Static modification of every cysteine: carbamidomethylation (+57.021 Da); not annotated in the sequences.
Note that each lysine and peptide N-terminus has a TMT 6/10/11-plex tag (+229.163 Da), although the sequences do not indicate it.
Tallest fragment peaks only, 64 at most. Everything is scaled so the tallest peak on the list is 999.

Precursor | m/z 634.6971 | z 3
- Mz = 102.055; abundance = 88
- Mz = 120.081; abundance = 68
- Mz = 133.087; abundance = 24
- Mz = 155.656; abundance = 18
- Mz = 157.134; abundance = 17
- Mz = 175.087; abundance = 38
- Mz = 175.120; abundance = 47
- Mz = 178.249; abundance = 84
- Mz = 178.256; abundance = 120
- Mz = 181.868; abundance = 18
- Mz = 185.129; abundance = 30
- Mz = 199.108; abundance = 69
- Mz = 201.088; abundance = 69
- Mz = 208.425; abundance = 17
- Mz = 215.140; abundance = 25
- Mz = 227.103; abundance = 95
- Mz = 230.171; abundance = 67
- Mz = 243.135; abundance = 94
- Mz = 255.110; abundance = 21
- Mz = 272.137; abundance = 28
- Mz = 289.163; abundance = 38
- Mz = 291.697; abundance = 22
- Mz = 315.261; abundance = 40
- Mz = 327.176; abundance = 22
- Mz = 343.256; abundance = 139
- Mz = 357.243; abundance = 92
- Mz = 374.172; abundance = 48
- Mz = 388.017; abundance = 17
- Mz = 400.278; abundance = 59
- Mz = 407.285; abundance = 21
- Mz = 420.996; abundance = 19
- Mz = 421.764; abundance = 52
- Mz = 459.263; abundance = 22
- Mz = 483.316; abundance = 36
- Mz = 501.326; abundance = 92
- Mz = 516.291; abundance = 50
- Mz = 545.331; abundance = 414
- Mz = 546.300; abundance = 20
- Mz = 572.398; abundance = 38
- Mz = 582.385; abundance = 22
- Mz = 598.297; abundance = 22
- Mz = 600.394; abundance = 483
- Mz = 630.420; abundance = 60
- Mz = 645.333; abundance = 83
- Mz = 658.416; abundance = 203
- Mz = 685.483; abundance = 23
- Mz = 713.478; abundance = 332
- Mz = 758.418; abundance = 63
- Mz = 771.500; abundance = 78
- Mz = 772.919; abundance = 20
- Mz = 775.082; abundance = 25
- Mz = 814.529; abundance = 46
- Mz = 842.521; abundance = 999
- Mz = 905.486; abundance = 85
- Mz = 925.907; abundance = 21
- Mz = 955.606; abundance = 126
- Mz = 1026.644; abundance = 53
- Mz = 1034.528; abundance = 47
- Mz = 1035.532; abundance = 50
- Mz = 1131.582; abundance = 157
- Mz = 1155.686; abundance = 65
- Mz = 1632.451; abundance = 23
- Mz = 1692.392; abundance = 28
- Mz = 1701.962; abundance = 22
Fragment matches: 175.120 (y1 +R), 289.163 (y2 +N), 516.291 (y4 +QV), 645.333 (y5 +E), 758.418 (y6 +I), 905.486 (y7 +F), 1034.528 (y8 +E), 1131.582 (y9 +P), 343.256 (b1 +I), 545.331 (b2 +W[+15.9949]), 658.416 (b3 +I), 771.500 (b4 +L), 272.137 (y2-NH3), 315.261 (a1), 630.420 (a3), 374.172 (internal-PEF), 102.055 (immonium E), 120.081 (immonium F), 230.171 (cleaved tag), 1035.532 (y8 isotope)
ID: IW[+15.9949]ILPEFIEQVNR
ID confidence: strong
PTMs: oxidation on W2; Elemental formula: C87[13C]4H141N20[15N]O23; Calculated monoisotopic mass: 1901.0614 Da; Explained intensity: 34%; Backbone bonds with an ion: 11 of 12; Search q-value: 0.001; Source protein: Uncharacterized protein (Dhaf_0837, B8FX14); Residues: 129-141; Organism: Desulfitobacterium hafniense; Residues whose order the peaks leave open: Q10-V11

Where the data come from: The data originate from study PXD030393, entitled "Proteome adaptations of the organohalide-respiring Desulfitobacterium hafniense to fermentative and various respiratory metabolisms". The sample was obtained from Desulfitobacterium hafniense DCB-2. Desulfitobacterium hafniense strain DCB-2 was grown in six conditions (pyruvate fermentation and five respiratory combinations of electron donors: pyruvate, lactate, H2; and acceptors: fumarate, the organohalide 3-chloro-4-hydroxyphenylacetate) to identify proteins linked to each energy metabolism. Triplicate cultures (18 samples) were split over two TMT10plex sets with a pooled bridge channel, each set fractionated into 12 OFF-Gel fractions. Recorded for this sample: strain: DCB-2; material: cells; extract: OFF-Gel peptide fraction; fraction: 02. Proteins were digested with trypsin. Acquisition details: instrument Orbitrap Fusion Lumos, fragmentation HCD.